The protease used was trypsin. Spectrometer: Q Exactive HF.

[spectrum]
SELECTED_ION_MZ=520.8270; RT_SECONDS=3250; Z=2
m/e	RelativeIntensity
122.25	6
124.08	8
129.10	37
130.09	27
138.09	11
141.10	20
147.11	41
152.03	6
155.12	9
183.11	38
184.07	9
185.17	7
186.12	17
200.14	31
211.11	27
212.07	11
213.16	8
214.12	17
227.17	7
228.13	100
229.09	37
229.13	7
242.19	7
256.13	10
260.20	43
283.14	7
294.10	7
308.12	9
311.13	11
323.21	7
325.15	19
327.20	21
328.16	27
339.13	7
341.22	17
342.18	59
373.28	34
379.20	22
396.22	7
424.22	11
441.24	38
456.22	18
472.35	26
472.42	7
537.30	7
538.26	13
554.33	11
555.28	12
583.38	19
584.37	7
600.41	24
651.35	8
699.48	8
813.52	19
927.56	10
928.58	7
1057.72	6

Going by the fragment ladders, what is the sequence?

The precursor's neutral mass is 1039.639 Da, given m/z 520.8270 and charge 2+.

y series, reading in from the C-terminus, initial value water plus a proton (19.018):
y1 147.11: +128.09 = K
y2 260.20: +113.09 = L/I
y3 373.28: +113.08 = L/I
y4 472.35: +99.07 = V
y5 600.41: +128.06 = Q
y6 699.48: +99.07 = V
y7 813.52: +114.04 = N
y8 927.56: +114.04 = N
From the last y ion to the intact peptide (MH+): 113.09 = L/I

b series, read from the N-terminus, beginning at a proton (1.007):
b2 228.13: +227.12 = a gap that may be A + R, or L/I + N, or Q + V (this step gives no order)
b3 342.18: +114.05 = N
b4 441.24: +99.06 = V

Match: INNVQVILK, calculated mass 1039.639 Da. Caveat: nothing in these steps tells L from I.

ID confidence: firm, 99%
Assignments: 129.10: y1-H2O, 130.09: y1-NH3, 147.11: y1, 185.17: internal-VI-CO, 186.12: internal-NV-CO, 200.14: a2, 211.11: b2-NH3, 213.16: internal-VI, 214.12: internal-NV, 227.17: internal-IL, 228.13: b2, 229.09: internal-NN, 242.19: y2-H2O, 260.20: y2, 325.15: b3-NH3, 327.20: internal-VQV, 328.16: internal-NNV, 341.22: internal-QVI, 342.18: b3, 373.28: y3, 424.22: b4-NH3, 441.24: b4, 456.22: internal-NNVQ, 472.35: y4, 583.38: y5-NH3, 600.41: y5, 699.48: y6, 813.52: y7, 927.56: y8